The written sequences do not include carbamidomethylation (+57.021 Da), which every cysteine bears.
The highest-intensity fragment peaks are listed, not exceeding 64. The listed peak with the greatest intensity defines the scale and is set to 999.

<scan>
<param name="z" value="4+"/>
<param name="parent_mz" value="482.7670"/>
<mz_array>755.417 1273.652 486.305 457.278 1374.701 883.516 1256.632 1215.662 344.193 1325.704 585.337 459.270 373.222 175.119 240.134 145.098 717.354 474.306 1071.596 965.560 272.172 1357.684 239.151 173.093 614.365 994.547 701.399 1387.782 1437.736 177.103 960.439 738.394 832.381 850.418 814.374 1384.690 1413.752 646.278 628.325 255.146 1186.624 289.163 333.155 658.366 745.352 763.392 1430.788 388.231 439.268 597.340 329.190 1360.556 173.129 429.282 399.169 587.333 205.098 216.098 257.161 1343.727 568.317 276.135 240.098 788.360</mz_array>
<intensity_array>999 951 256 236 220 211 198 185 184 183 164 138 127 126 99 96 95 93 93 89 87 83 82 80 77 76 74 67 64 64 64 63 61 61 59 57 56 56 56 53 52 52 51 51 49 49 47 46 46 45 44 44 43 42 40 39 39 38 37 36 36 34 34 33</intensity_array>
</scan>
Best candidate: KGSALQQGFQKPAQAVNR
Reliability: very strong
Mods: none | Formula: C83H138N28O25 | Theoretical neutral mass: 1927.0388 Da | Precursor mass error: +0.1 ppm | Explained intensity: 40% | Bond coverage: 12 of 17 | Protein: Translation initiation factor IF-2 (infB, A0A7H9K0H0) | Protein's organism: Enterobacter cloacae | Precursor neutral mass: 1927.039 Da | Residues the ladder does not order: K1-A4, G8-Q10
Labelled peaks:
y1+	175.119
internal GSA	216.098
b3-H2O+	255.146
y2+	289.163
internal QGF	333.155
b4+	344.193
y3+	388.231
a5+	429.282
b5-H2O+	439.268
b5+	457.278
y4+	459.270
b6+	585.337
y5+	587.333
y6+	658.366
y7-NH3+	738.394
y7+	755.417
y8+	883.516
y9-NH3+	994.547
y11+	1215.662
y12+	1343.727

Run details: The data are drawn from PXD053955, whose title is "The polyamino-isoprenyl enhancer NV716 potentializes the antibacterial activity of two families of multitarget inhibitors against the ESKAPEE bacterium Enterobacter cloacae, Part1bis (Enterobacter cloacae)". Origin (species): Enterobacter cloacae. Recorded for this sample: strain: ATCC 23355; material: cell lysate; extract: streptavidin enrichment of click-labelled proteins. The peptides come from proteins digested with trypsin. What were the spectra measured on? Q Exactive Plus. Fragments with a clear isotope pattern were recalculated as singly charged ions.